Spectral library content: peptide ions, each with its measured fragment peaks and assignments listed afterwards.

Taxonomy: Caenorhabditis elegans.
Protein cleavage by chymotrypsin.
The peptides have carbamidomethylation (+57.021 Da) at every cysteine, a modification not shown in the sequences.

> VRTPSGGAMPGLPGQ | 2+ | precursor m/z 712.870
127.0867 1 int PG-CO
129.1017 3
130.0499 4 y1-NH3
147.0765 16 y1
155.0817 9 int PG
166.0867 2
170.0449 1
187.0715 4 y2-NH3
204.0980 23 y2
239.1504 2 b2-NH3
268.1659 2 int PGL
283.1407 2 y3-H2O
301.1509 71 y3
357.2252 1 b3
414.2353 2 y4
501.2143 1 int PSGGAM
568.3096 7 y6
630.8299 1 b14-H2O++
698.3942 3 a8
709.3647 3 b8-NH3
726.3900 7 b8
781.4318 1
829.4354 25 a9
840.4040 2 b9-NH3
857.4312 20 b9
913.4744 2
983.5087 4 a11
995.5073 1
1010.5187 1
1011.5057 19 b11
1052.5693 3
1096.5936 100 a12
1124.5883 41 b12
1250.6683 1 a14
1278.6658 1 b14
Confidence in the match: 0.99